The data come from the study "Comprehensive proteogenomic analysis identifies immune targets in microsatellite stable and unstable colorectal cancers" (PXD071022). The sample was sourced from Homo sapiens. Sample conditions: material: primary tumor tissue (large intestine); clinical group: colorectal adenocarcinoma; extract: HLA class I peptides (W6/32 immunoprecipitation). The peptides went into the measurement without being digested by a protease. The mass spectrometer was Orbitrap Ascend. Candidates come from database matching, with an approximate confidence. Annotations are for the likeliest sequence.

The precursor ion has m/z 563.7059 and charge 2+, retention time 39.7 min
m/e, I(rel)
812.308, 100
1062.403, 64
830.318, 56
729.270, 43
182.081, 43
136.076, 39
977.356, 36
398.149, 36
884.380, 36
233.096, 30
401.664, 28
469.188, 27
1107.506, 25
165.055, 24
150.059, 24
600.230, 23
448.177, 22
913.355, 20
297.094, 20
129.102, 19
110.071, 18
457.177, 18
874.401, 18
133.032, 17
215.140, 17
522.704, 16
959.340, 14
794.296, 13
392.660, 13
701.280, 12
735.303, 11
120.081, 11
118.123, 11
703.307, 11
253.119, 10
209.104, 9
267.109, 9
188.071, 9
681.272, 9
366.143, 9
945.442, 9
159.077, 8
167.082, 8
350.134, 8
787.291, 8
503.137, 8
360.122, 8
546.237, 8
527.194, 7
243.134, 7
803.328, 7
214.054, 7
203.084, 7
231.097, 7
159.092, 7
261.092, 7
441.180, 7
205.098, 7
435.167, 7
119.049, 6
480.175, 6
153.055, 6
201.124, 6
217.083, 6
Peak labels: 150.059 (y1), 297.094 (y2), 261.092 (b2), 398.149 (b3), 469.188 (b4), 600.230 (b5), 729.270 (b6), 830.318 (b7), 977.356 (b8), 812.308 (b7-H2O), 913.355 (b8-CH4SO), 959.340 (b8-H2O), 480.175 (b8-H2O++), 233.096 (a2), 701.280 (a6), 110.071 (Imm-H)
Likeliest peptide: MEHAMETM(ox)M, probability 99%
Elemental formula: C43H71N11O16S4
Mass error: +0.8 ppm
Explained intensity: 42%
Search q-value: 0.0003
Protein's organism: Homo sapiens
Precursor neutral mass: 1125.397 Da
Order taken from the database: M1-E2